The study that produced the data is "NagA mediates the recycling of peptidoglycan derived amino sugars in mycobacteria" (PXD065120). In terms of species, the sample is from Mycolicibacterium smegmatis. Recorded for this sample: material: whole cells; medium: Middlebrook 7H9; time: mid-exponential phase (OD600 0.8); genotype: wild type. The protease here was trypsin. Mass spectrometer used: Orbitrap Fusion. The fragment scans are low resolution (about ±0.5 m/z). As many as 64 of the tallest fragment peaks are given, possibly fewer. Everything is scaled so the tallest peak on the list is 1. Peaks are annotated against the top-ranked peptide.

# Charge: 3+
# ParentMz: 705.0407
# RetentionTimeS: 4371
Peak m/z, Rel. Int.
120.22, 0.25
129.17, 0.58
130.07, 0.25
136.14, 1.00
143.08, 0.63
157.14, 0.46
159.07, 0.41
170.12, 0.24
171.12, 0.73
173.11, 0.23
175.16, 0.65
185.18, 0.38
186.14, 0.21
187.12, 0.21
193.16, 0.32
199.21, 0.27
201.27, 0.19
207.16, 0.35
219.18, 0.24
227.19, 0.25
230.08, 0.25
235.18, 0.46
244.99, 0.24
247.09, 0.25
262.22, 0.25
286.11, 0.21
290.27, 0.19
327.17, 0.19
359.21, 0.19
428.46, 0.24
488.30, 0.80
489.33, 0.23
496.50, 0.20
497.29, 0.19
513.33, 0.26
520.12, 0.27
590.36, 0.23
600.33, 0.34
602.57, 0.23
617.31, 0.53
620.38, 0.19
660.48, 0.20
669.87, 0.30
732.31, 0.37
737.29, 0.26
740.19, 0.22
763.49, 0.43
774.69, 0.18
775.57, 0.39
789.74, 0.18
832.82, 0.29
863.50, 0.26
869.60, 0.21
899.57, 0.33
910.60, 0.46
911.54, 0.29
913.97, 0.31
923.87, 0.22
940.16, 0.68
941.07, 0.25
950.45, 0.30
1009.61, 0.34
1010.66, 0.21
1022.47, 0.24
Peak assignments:
y1 +R 175.16
y4 +PLK 513.33
y5 +S 600.33
y6 +Y 763.49
y7 +F 910.60
y8 +V 1009.61
y10++ +GL 590.36
b2 +AV 171.12
b10++ 496.50
b12++ +LV 602.57
y1-H2O 157.14
a2 143.08
imm. F 120.22
imm. Y 136.14
y7 13C 911.54
y8 13C 1010.66
ID: AVVYDNTGNGLVFYSPLKR, probability 90%
Modified residues: none
Molecular formula: C97H149N25O28
Calculated mass: 2112.1004 Da
Precursor mass error: -0.1 ppm
Matched intensity: 32%
Bond coverage: 9 of 18
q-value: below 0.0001
Protein match: Uncharacterized protein MSMEG_6630 (MSMEG_6630, A0R6Q0)
Species: Mycolicibacterium smegmatis
Precursor neutral mass: 2112.100 Da
Order not fixed by the main ion series: A1-V2, V3-N9, P16-K18